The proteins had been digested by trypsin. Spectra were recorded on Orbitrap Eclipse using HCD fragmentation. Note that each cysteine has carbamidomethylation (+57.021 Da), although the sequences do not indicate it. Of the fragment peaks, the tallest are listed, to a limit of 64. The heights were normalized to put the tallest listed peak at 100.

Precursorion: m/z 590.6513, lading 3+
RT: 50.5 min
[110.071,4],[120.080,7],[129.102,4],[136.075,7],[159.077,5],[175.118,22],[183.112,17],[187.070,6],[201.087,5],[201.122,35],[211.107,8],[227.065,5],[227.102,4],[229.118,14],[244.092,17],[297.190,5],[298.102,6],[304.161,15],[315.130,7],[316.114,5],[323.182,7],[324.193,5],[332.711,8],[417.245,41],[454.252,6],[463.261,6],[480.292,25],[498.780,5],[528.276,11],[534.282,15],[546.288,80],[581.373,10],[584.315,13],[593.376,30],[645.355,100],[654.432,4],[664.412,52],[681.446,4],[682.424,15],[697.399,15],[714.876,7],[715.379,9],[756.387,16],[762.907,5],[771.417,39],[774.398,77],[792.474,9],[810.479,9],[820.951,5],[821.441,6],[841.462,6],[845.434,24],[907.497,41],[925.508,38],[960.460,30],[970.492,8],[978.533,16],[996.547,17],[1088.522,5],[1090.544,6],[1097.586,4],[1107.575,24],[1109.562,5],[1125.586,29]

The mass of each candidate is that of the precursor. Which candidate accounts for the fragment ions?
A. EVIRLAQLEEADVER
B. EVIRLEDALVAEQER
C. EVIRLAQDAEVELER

(C)
Per candidate, the matched b and y ions number 10 for A, 6 for B and 21 for C.

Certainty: 99%
Peak labels: 645.355 = y5, 546.288 = y4, 774.398 = y6, 664.412 = b6-H2O, 907.497 = b8-H2O, 417.245 = y3, 771.417 = y13(2+), 925.508 = b8, 201.122 = a2, 593.376 = b5-H2O, 960.460 = y8, 1125.586 = b10, 480.292 = b4-H2O, 845.434 = y7, 1107.575 = b10-H2O, 175.118 = y1, 996.547 = b9, 244.092 = QD internal, 756.387 = y6-H2O, 978.533 = b9-H2O, 304.161 = y2, 682.424 = b6, 229.118 = b2, 528.276 = y4-H2O, 810.479 = b7, 715.379 = y12(2+) 13C, 792.474 = b7-H2O, 211.107 = b2-H2O, 332.711 = b6-H2O(2+), 315.130 = AQD internal, 323.182 = y5(2+), 714.876 = y12(2+), 454.252 = b8-H2O(2+), 298.102 = DAE-H2O internal, 187.070 = DA internal, 463.261 = b8(2+), 201.087 = AE internal, 159.077 = DA-CO internal, 762.907 = y13-NH3(2+), 324.193 = b3-H2O, 1088.522 = y9, 316.114 = DAE internal, 297.190 = b5-H2O(2+), 820.951 = y14(2+), 498.780 = b9(2+), 1097.586 = a10, 654.432 = a6